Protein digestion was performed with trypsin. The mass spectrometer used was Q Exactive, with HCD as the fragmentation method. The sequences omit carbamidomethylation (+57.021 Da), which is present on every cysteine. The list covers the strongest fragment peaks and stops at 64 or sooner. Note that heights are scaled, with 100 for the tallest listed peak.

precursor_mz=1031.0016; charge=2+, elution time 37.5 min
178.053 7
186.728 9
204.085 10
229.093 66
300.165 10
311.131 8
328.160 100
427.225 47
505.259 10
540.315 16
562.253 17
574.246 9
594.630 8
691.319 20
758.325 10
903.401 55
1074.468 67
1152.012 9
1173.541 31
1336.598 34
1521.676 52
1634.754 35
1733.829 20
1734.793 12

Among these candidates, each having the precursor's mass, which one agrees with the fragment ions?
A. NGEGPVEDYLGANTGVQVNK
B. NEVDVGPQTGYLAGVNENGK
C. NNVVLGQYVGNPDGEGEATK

C, sequence NNVVLGQYVGNPDGEGEATK.

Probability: 0.99
Peak assignments: 505.259: y5+; 691.319: y7+; 903.401: y9+; 1074.468: y11+; 1173.541: y12+; 1336.598: y13+; 1521.676: y15+; 1634.754: y16+; 1733.829: y17+; 229.093: b2+; 328.160: b3+; 427.225: b4+; 540.315: b5+; 311.131: b3-NH3+; 300.165: a3+